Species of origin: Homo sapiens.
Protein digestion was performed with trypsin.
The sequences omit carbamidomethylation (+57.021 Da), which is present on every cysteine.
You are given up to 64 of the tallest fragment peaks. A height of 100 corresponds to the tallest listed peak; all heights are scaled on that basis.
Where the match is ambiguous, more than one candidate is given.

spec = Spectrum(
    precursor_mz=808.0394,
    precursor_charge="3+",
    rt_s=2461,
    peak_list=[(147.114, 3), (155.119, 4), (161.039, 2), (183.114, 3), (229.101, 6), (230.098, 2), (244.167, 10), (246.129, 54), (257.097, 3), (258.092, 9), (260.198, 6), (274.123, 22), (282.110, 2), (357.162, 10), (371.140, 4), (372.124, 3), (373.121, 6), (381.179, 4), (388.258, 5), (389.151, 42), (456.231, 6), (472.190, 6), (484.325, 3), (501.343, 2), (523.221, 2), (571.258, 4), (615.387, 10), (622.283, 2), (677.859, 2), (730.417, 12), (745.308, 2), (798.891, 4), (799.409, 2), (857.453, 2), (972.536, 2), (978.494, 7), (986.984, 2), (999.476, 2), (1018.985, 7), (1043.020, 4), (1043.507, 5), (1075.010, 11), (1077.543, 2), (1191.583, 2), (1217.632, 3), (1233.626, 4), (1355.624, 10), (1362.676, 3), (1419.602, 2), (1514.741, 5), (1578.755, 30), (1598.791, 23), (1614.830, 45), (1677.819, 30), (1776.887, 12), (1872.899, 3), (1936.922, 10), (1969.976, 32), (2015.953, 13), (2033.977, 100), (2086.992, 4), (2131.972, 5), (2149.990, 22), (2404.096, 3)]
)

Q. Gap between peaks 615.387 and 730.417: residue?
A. They sit 115.030 apart, and that matches asparagine (N) with deamidation (residue mass 115.027).

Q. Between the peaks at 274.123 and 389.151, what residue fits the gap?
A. Subtraction gives 115.028, which matches the residue mass of aspartate (D) (115.027).

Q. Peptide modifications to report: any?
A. Yes. What should be reported: oxidation on M12 and deamidation on N15.

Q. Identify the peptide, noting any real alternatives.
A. {"CLDPCVVSEENM[Oxidation]NKN[Deamidated]NIQLK": "fairly confident"}

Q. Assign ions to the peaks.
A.
147.11,y1
230.10,PC-CO internal
246.13,a2
258.09,PC internal
260.20,y2
274.12,b2
357.16,PCV internal
371.14,b3-H2O
373.12,DPC internal
388.26,y3
389.15,b3
456.23,PCVV internal
472.19,DPCV internal
501.34,y4
615.39,y5
730.42,y6
745.31,b6
1075.01,y18²⁺
1233.63,y10
1362.68,y11
1578.76,y13
1677.82,y14
1776.89,y15
1936.92,y16
1969.98,y17-CH4SO
2015.95,y17-H2O
2033.98,y17
2131.97,y18-NH3

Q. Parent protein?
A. Complement factor H-related protein 5 (CFHR5, Q9BXR6), residues 503 to 522.